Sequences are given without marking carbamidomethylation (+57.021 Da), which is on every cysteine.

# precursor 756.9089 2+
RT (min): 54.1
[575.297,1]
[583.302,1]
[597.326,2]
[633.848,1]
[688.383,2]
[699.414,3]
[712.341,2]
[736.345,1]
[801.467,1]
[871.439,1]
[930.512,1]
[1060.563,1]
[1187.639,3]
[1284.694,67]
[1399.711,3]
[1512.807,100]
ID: LDPKEEILEEIGK (confidence 99%)
Monoisotopic mass: 1511.8083 Da
Explained intensity: 95%
Neutral mass: 1511.803 Da
Assignments:
[575.297,1] [y5]
[583.302,1] [b5]
[597.326,2] [n/a]
[633.848,1] [y11-H2O++]
[688.383,2] [y6]
[699.414,3] [n/a]
[712.341,2] [b6]
[736.345,1] [n/a]
[801.467,1] [y7]
[871.439,1] [n/a]
[930.512,1] [y8]
[1060.563,1] [n/a]
[1187.639,3] [y10]
[1284.694,67] [y11]
[1399.711,3] [y12]
[1512.807,100] [precursor]

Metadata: The proteins underwent trypsin digestion.